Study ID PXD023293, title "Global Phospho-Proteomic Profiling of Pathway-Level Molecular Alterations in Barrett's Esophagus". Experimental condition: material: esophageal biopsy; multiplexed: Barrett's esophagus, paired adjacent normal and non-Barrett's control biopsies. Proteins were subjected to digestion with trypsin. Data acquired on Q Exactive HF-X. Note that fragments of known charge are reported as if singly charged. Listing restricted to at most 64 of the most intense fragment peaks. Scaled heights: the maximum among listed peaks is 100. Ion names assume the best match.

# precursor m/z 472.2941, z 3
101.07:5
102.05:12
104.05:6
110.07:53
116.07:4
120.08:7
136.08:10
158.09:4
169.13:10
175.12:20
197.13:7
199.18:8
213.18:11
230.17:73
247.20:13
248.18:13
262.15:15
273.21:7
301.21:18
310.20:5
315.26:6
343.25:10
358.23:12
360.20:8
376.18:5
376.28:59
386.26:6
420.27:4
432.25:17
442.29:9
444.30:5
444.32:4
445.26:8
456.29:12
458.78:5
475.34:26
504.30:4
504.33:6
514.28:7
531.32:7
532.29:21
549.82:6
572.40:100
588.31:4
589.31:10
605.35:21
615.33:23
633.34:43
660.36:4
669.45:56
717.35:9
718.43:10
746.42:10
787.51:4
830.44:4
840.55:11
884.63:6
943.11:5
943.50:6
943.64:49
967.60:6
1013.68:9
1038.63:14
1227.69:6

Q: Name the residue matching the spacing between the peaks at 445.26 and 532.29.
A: That is a gap of 87.03, so it matches serine (S) (residue mass 87.03).

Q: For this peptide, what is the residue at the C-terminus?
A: That is lysine (K).

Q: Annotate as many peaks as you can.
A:
376.28,y1 +K[+229.1629]
475.34,y2 +V
572.40,y3 +P
669.45,y4 +P
442.29,y6++ +TL
301.21,b1 +[+229.1629]-A
358.23,b2 +G
445.26,b3 +S
532.29,b4 +S
633.34,b5 +T
746.42,b6 +L
514.28,b4-H2O
615.33,b5-H2O
273.21,a1
504.30,a4
605.35,a5
718.43,a6
169.13,internal-PV-CO
197.13,internal-PV
230.17,tag ion

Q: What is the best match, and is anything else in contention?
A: [+229.1629]-AGSSTLPPVK[+229.1629]
Chance of being right: 0.99
Also possible: -

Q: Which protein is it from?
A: Brefeldin A-inhibited guanine nucleotide-exchange protein 1 (ARFGEF1, Q9Y6D6), residues 60 to 69.

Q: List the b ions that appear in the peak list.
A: b1, b2, b3, b4, b5 and b6.

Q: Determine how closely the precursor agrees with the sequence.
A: From the calculated m/z, 472.2938, an error of +0.5 ppm follows.

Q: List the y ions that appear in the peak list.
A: y1, y2, y3, y4 and y6.